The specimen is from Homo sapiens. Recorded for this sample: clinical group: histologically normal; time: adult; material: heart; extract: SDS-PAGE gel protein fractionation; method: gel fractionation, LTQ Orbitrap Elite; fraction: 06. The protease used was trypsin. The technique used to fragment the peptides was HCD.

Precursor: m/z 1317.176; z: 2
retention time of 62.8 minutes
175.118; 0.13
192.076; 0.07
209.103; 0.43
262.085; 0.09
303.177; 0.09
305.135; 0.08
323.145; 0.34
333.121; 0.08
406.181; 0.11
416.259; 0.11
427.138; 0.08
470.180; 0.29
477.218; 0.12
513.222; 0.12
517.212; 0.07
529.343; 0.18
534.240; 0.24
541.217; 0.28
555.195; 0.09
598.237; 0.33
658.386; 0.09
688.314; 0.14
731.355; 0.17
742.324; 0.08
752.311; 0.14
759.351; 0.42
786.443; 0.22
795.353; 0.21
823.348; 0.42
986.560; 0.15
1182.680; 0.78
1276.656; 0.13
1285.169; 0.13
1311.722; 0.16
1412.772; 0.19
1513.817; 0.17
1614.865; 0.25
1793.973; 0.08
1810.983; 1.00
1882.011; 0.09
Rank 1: AHNM[Oxidation]AGPGAPVTTTEPVTVQEILQR [secure]
Molecular formula: C112H185N33O38S | Calculated mass: 2632.3279 Da | Cleavages seen: 19 of 24 | Protein: Myosin-binding protein C, cardiac-type (MYBPC3, Q14896) | Position in protein: 946-970 | Taxon: Homo sapiens
Identified fragments:
mz,ion
175.12,y1
303.18,y2
416.26,y3
529.34,y4
658.39,y5
786.44,y6
986.56,y8
1182.68,y10
1311.72,y11
1412.77,y12
1513.82,y13
1614.87,y14
1810.98,y16
1882.01,y17
209.10,b2
323.15,b3
470.18,b4
541.22,b5
598.24,b6
752.31,b8
823.35,b9
1793.97,y16-17
305.14,b3-18
406.18,b4-64
477.22,b5-64
534.24,b6-64
688.31,b8-64
759.35,b9-64
513.22,a5
795.35,a9
1285.17,parent-64(2+)
262.09,int(NM[Oxidation])
333.12,int(NM[Oxidation]A)